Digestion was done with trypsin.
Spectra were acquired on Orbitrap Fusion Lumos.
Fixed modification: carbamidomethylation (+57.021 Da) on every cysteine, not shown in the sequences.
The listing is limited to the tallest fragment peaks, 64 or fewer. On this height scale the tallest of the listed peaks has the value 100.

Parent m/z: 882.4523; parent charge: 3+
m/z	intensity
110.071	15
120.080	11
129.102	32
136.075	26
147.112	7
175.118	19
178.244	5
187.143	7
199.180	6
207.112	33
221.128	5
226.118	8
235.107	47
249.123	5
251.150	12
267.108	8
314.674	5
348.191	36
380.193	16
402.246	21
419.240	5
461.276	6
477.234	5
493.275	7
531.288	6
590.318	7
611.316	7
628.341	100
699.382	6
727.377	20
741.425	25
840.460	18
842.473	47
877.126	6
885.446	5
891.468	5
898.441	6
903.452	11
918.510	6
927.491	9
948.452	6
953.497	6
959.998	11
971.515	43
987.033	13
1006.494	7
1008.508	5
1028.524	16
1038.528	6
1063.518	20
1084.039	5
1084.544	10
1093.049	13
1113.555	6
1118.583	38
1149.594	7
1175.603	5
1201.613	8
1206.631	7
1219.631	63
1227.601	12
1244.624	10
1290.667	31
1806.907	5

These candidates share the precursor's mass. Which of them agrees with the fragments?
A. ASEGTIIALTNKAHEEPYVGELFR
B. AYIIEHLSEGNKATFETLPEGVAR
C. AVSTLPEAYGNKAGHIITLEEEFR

The answer is B. Count of matched b and y ions: 1 for A, 25 for B and 3 for C.

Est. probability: 0.90
Peak annotations:
y1 +R: 175.118
y4 +GVA: 402.246
y5 +E: 531.288
y6 +P: 628.341
y6²⁺: 314.674
y7 +L: 741.425
y8 +T: 842.473
y9 +E: 971.515
y10 +F: 1118.583
y11 +T: 1219.631
y12 +A: 1290.667
y17²⁺: 903.452
y18²⁺ +L: 959.998
y19²⁺ +H: 1028.524
y20²⁺ +E: 1093.049
y21²⁺ +I: 1149.594
b2 +AY: 235.107
b3 +I: 348.191
b4 +I: 461.276
b5 +E: 590.318
b6 +H: 727.377
b7 +L: 840.460
b8 +S: 927.491
b10 +EG: 1113.555
b11 +N: 1227.601
y6-NH3: 611.316
y9-H2O: 953.497
y11-H2O: 1201.613
y20-H2O²⁺: 1084.039
b9-H2O: 1038.528
a2: 207.112
a6: 699.382
internal TF-CO: 221.128
internal TF: 249.123
internal HL: 251.150
internal EH: 267.108
internal IEH: 380.193
internal IIEH: 493.275
immonium H: 110.071
immonium F: 120.080
immonium Y: 136.075
y20-H2O²⁺ 13C: 1084.544